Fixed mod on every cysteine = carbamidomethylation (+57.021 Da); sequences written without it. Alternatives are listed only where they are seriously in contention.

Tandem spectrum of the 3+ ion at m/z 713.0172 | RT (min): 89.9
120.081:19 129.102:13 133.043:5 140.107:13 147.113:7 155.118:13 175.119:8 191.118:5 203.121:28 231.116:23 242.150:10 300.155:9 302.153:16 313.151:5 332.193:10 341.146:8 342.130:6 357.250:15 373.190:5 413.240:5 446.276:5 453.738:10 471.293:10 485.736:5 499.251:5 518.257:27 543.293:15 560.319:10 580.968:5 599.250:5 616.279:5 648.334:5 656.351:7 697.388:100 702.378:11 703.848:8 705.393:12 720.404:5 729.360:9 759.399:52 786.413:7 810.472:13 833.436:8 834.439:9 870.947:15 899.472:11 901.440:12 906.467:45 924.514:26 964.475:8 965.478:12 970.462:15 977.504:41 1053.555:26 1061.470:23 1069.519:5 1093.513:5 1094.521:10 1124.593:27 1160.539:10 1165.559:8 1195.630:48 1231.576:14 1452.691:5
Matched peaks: imm F (120.081), y1-H2O (129.102), imm C(cam) (133.043), y1 (147.113), y3 (332.193), int. NPE (341.146), int. PED (342.130), b4 (446.276), y8^2 (453.738), y5 (518.257), b5-NH3 (543.293), b5 (560.319), y6 (702.378), y7 (759.399), b7 (786.413), b8 (901.440), y8 (906.467), y9 (977.504), b9 (1061.470), b10 (1160.539), b11 (1231.576)
Leading candidate: KVFANPEDCVAFGK[Propionyl]GENAK, fairly confident
PTMs: propionylation on K14 | Calculated mass: 2136.0310 Da | Cleavages seen: 12 of 18 | Protein's organism: Homo sapiens | Measured neutral mass: 2136.030 Da

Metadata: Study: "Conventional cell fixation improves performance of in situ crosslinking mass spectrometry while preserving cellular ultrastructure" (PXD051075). Organisms in this study: Escherichia coli and Homo sapiens. Recorded for this sample: strain: A549; material: cells; treatment: 4% formaldehyde fixation; dose: 1 mM labeling reagent; time: 30 min labeling; medium: Ham's F-12K with 10% FBS. For digestion, trypsin was used. Acquired on Orbitrap Eclipse with HCD.